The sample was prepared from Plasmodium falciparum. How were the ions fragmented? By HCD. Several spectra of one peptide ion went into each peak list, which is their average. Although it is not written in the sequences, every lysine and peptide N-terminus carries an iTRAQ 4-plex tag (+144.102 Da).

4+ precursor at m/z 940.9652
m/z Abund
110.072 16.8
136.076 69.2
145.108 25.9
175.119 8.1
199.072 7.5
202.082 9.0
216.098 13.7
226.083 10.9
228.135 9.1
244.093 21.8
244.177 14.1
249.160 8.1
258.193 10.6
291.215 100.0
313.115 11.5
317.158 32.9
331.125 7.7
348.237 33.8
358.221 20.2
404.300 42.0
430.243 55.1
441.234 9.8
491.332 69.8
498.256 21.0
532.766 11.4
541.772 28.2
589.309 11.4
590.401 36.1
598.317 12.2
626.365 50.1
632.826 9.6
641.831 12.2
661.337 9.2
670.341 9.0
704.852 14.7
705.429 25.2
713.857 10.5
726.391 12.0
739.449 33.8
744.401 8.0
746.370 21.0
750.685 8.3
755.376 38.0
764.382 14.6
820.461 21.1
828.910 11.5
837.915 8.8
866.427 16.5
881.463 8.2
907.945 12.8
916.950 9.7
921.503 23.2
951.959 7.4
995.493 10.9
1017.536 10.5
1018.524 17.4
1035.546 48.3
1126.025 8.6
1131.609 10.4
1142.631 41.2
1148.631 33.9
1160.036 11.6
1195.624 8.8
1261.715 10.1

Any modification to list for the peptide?
No modifications to list.

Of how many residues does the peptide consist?
33 residues in total.

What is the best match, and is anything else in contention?
VNPSTTHNSLSGSTFGTSSNESYIINTDDVSLK
Match confidence: near certain, 99%

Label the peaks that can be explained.
291.215 y1 | 404.300 y2 | 491.332 y3 | 590.401 y4 | 705.429 y5 | 820.461 y6 | 921.503 y7 | 1035.546 y8 | 1148.631 y9 | 1261.715 y10 | 244.177 b1 | 358.221 b2 | 744.401 b6 | 881.463 b7 | 441.234 b7++ | 498.256 b8++ | 541.772 b9++ | 1195.624 b10 | 598.317 b10++ | 641.831 b11++ | 670.341 b12++ | 713.857 b13++ | 764.382 b14++ | 837.915 b15++ | 866.427 b16++ | 916.950 b17++ | 1017.536 y8-H2O | 1018.524 y8-NH3 | 1131.609 y9-NH3 | 726.391 b6-H2O | 532.766 b9-H2O++ | 589.309 b10-H2O++ | 632.826 b11-H2O++ | 661.337 b12-H2O++ | 704.852 b13-H2O++ | 755.376 b14-H2O++ | 828.910 b15-H2O++ | 907.945 b17-H2O++ | 951.959 b18-NH3++ | 1160.036 b22-H2O++ | 202.082 NS internal | 216.098 NT internal | 226.083 NE-H2O internal | 228.135 IN internal | 244.093 NE internal | 313.115 SNE-H2O internal | 331.125 SNE internal | 110.072 immonium H | 136.076 immonium Y | 145.108 whole tag

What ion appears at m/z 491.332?
m/z 491.332: y3, the last 3 residues (SLK), charge 1+.

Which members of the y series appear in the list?
y1, y2, y3, y4, y5, y6, y7, y8, y9 and y10.

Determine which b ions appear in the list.
b1, b2, b6, b7, b8, b9, b10, b11, b12, b13, b14, b15, b16 and b17.